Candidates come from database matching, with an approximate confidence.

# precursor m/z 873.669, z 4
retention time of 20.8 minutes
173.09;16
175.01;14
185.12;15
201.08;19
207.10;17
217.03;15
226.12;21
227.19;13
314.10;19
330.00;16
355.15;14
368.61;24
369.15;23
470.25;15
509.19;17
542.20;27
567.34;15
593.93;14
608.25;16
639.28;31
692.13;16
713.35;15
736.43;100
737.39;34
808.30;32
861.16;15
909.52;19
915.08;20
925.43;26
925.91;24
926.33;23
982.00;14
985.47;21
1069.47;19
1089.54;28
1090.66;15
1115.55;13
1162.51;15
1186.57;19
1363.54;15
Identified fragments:
- 542.20: y5
- 639.28: y6
- 736.43: y7
- 368.61: y7++
- 1089.54: y10
- 1186.57: y11
- 593.93: y11++
- 925.43: y17++
- 982.00: y18++
- 1069.47: y20++
- 1162.51: y22++
- 1363.54: y26++
- 909.52: y26+++
- 201.08: b2
- 217.03: y2-NH3
- 173.09: a2
- 737.39: y7 isotope
- 1090.66: y10 isotope
Call: LSFSDSESDNSADSSLPSREPPPPQKPPPPNSK, probability 90%
PTMs: none
Molecular formula: C149H231N41O56
Monoisotopic mass: 3490.6488 Da
Share of listed intensity explained: 53%
Cleavages seen: 11 of 32
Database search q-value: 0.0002
Taxon: Homo sapiens
Neutral mass: 3490.647 Da
Residues whose order the peaks leave open: L1-S2, F3-E7, S8-S11, A12-D13, P17-P22, P24-K26, P29-K33

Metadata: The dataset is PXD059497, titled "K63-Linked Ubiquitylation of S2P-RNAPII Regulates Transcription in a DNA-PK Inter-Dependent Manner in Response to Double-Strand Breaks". Taxon: Homo sapiens. Recorded for this sample: strain: U2OS; material: cell lysate immunoprecipitate; treatment: untreated control; antibody: control IgG; extract: immunoprecipitation, on-bead digestion. Cleaved with trypsin. Instrument and fragmentation method: Orbitrap Fusion Lumos, HCD. MS2 resolution: low (0.5 m/z tolerance).